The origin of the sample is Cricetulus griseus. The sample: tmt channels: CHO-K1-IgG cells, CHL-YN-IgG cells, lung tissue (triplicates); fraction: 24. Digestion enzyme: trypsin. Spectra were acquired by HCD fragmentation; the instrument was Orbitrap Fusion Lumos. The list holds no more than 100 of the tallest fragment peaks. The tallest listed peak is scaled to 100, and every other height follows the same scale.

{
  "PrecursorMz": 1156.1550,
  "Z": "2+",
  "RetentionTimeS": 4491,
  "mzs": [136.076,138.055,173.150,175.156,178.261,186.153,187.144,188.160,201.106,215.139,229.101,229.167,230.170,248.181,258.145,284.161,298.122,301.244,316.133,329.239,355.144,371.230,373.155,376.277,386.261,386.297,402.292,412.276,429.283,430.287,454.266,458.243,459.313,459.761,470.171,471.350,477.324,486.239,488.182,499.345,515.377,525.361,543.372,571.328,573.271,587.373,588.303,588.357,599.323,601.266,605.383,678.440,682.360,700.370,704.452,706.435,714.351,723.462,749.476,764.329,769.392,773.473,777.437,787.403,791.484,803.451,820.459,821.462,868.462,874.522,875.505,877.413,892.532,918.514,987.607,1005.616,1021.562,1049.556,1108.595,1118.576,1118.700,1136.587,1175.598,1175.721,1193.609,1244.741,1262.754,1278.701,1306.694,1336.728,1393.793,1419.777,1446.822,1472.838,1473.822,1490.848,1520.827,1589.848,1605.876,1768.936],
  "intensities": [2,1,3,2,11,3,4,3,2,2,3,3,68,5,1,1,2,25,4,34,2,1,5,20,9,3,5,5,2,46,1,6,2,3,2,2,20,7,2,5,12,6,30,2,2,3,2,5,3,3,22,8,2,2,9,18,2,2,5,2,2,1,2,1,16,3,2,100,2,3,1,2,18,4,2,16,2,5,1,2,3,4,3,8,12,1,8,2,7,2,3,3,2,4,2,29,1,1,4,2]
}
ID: [+229.1629]-VTLYDPMSGILTSVQTK[+229.1629]
How sure: secure
Molecular formula: C98[13C]8H177N21[15N]2O31S
Calculated mass: 2310.2911 Da
Intensity explained: 85%
Backbone bonds with an ion: 16 of 16
Measured neutral mass: 2310.295 Da
Fragment annotation:
- immonium Y, 136.076
- int(TL-CO), 187.144
- int(PM-CO), 201.106
- int(TL), 215.139
- int(PM), 229.101
- cleaved tag, 230.170
- int(SGI), 258.145
- int(PMS-H2O), 298.122
- a1, 301.244
- int(PMS), 316.133
- b1, 329.239
- int(SGIL), 371.230
- int(PMSG), 373.155
- y1, 376.277
- a2, 402.292
- b2-H2O, 412.276
- b2, 430.287
- y2-H2O, 459.313
- y2, 477.324
- int(PMSGI), 486.239
- a3, 515.377
- b3-H2O, 525.361
- b3, 543.372
- y3-H2O, 587.373
- int(PMSGIL), 599.323
- y3, 605.383
- a4, 678.440
- y4, 704.452
- b4, 706.435
- y5-H2O, 773.473
- y5, 791.484
- b5, 821.462
- y6-H2O, 874.522
- y6-NH3, 875.505
- y6, 892.532
- b6, 918.514
- y7-H2O, 987.607
- y7, 1005.616
- a7, 1021.562
- b7, 1049.556
- a8, 1108.595
- b8-H2O, 1118.576
- y8, 1118.700
- b8, 1136.587
- b9-H2O, 1175.598
- y9, 1175.721
- b9, 1193.609
- y10-H2O, 1244.741
- y10, 1262.754
- a10, 1278.701
- b10, 1306.694
- y11, 1393.793
- b11, 1419.777
- y12-H2O, 1472.838
- y12-NH3, 1473.822
- y12, 1490.848
- b12, 1520.827
- b13-H2O, 1589.848
- y13, 1605.876
- y14, 1768.936